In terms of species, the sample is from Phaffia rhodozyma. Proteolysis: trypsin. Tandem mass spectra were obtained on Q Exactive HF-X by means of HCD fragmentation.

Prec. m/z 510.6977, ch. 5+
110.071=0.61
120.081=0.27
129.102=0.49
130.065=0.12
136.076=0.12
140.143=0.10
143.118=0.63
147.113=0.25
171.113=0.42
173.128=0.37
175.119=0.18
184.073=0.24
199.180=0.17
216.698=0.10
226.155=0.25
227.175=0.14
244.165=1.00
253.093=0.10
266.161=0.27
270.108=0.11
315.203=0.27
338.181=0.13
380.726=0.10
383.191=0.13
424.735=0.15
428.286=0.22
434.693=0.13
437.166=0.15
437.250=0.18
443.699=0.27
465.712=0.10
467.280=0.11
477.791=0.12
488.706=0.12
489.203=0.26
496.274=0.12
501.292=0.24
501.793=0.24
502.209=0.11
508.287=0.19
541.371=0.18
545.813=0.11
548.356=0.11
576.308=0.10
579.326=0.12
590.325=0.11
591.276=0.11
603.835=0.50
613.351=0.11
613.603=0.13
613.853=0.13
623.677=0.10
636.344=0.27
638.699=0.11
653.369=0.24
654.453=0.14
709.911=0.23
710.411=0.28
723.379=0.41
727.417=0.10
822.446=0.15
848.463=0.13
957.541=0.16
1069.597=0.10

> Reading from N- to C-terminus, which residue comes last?
K, that is, lysine.

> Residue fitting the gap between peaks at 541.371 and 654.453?
Gap 113.082: leucine or isoleucine (L/I), residue mass 113.084.

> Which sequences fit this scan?
VASIHKPGDLIIVHDYHLLLAPK
Assignment confidence: almost certain, 98%

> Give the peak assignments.
244.165 → y2
143.118 → a2
110.071 → H immonium
603.835 → y10 2+
129.102 → y1-H2O
171.113 → b2
710.411 → y12 2+ M+1
266.161 → int(HK)
315.203 → y3
147.113 → y1
226.155 → y2-H2O
653.369 → y11 2+
709.911 → y12 2+
428.286 → y4
508.287 → b5
541.371 → y5
199.180 → int(LI-CO)
957.541 → y17 2+
654.453 → y6
227.175 → int(LI)
338.181 → int(SIH)
383.191 → int(PGDL)
496.274 → int(PGDLI)
136.076 → Y immonium
477.791 → y8 2+
638.699 → y17 3+
270.108 → int(PGD)
1069.597 → y9
253.093 → int(HD)

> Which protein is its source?
Trehalose 6-phosphate phosphatase (A0A0F7SS07), residues 256 to 278.